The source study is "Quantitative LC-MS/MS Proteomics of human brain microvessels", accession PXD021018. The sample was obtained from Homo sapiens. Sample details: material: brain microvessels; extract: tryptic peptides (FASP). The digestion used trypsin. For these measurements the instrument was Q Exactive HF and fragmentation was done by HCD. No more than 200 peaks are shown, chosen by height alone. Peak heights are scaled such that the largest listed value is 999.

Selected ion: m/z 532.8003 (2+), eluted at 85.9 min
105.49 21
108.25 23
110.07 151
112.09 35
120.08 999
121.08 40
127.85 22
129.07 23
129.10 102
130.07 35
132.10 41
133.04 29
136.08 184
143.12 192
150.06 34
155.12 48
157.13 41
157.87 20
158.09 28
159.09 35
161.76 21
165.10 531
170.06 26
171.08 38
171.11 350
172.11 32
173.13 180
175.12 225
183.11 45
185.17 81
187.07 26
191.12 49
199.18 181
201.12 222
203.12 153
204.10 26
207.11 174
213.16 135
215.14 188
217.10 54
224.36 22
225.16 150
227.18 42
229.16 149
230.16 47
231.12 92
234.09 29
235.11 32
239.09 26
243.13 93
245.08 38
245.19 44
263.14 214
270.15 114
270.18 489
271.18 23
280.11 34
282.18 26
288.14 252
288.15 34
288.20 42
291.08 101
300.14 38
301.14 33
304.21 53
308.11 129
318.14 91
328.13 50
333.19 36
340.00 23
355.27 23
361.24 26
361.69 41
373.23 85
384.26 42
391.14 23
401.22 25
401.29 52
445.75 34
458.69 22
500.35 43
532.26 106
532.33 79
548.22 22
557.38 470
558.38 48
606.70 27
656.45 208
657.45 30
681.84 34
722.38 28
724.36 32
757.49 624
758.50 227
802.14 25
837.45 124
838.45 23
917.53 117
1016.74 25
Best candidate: FC(+57.02)TVGVLLR [0.99]
Chemical formula: C48H81N13O12S; Calculated mass: 1063.5848 Da; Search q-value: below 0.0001; Source protein: ATP-dependent RNA helicase A (DHX9, Q08211); Observed mass: 1063.586 Da; Termini: one end was not made by the enzyme; Order taken from the database: none
Peaks accounted for: 112.09 -> R-NH3 immonium, 120.08 -> F immonium, 121.08 -> F immonium 13C, 133.04 -> C(cam) immonium, 158.09 -> y1-NH3, 175.12 -> y1, 270.18 -> int GVL, 271.18 -> int GVL 13C, 280.11 -> a2, 288.20 -> y2, 308.11 -> b2, 384.26 -> y3-NH3, 391.14 -> b3-H2O, 401.29 -> y3, 500.35 -> y4, 557.38 -> y5, 558.38 -> y5 13C, 656.45 -> y6, 657.45 -> y6 13C, 757.49 -> y7, 758.50 -> y7 13C, 917.53 -> y8